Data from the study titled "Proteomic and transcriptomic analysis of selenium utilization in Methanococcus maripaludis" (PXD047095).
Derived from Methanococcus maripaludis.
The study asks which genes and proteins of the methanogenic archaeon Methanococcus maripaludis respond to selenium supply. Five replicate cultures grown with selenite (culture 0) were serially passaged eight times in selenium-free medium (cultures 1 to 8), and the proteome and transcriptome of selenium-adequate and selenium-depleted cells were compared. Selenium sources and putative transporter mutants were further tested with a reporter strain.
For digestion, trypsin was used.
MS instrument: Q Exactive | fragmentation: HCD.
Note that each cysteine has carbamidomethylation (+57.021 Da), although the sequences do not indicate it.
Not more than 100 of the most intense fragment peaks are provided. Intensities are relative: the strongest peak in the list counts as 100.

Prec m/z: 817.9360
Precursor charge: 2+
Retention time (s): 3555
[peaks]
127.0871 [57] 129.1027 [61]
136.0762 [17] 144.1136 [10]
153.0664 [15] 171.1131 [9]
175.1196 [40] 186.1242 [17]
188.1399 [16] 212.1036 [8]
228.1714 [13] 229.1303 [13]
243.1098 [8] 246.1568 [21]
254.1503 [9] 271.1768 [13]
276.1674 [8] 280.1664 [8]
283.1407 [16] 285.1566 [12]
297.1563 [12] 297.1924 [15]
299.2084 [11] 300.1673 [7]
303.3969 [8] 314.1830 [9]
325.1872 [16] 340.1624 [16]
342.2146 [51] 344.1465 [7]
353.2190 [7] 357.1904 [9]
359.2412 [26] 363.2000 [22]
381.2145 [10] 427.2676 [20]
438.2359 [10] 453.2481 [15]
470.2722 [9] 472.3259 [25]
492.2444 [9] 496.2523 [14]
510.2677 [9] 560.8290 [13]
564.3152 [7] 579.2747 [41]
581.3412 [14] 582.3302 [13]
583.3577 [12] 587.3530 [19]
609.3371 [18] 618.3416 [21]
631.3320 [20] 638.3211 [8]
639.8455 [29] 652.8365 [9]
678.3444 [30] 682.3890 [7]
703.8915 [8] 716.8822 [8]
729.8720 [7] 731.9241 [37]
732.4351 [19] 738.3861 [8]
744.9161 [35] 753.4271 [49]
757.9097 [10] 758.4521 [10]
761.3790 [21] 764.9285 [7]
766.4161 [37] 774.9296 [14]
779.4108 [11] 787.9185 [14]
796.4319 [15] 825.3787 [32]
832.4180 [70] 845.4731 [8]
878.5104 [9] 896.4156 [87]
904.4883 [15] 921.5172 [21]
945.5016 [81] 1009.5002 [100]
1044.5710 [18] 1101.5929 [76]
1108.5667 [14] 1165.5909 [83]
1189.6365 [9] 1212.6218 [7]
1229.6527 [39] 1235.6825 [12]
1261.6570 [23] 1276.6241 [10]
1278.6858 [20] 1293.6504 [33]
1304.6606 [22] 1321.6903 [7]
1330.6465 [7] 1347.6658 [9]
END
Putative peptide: IGK[+43.0058]QGVIAM[+15.9949]VSESTR
Estimated probability: 90%
Modifications: carbamylation on K3 and oxidation on M9 | Formula: C67H119N21O24S | Calculated monoisotopic mass: 1633.8458 Da | Matched intensity: 47% | Bonds covered: 13 of 14 | Observed mass: 1633.857 Da | Order taken from the database: I1-G2
Assigned peaks: 171.1131 b2; 175.1196 y1; 276.1674 y2; 285.1566 QGV internal; 325.1872 b3-NH3; 342.2146 b3; 357.1904 GK[+43.0058]Q internal; 363.2000 y3; 453.2481 b4-NH3; 470.2722 b4; 492.2444 y4; 496.2523 y9-H2O++; 510.2677 b5-NH3; 579.2747 y5; 609.3371 b6-NH3; 638.3211 y12-H2O++; 678.3444 y6; 761.3790 y7-CH4SO; 825.3787 y7; 832.4180 y8-CH4SO; 896.4156 y8; 945.5016 y9-CH4SO; 1009.5002 y9; 1044.5710 y10-CH4SO; 1101.5929 y11-CH4SO; 1108.5667 y10; 1165.5909 y11; 1229.6527 y12-CH4SO; 1276.6241 y12-NH3; 1293.6504 y12